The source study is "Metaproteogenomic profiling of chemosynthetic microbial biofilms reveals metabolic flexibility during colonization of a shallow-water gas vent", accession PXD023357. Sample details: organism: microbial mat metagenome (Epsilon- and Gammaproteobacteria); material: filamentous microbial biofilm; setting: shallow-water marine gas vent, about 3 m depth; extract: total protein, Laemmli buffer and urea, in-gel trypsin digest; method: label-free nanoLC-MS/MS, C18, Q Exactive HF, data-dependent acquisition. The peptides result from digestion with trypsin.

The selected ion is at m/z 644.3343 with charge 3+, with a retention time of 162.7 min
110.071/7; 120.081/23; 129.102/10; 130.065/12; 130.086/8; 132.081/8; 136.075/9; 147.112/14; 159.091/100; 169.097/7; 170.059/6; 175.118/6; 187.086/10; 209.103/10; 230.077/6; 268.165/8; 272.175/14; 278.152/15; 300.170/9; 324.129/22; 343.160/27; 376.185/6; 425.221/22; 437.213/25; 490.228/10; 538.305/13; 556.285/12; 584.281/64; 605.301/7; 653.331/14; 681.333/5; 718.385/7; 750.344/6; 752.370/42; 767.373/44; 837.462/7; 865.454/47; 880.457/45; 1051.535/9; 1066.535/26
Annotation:
147.11,y1
278.15,y2
425.22,y3
538.31,y4
653.33,y5
767.37,y6
880.46,y7
1066.54,y8
209.10,b2
324.13,b3
437.21,b4
584.28,b5
681.33,b6
752.37,b7
865.45,b8
1051.54,b9
129.10,y1-18
130.09,y1-17
750.34,y6-17
556.29,a5
837.46,a8
169.10,internal-PA
230.08,internal-ND
272.18,internal-LW-28
300.17,internal-LW
343.16,internal-LND
376.19,internal-DLF
490.23,internal-NDLF
110.07,immonium H
120.08,immonium F
159.09,immonium W
Leading candidate: AHDLFPALWLNDLFMK
Chance of being right: 0.80
Not ruled out: AHDLFPAIWLNDLFMK, probability 0.15
Measured neutral mass: 1929.981 Da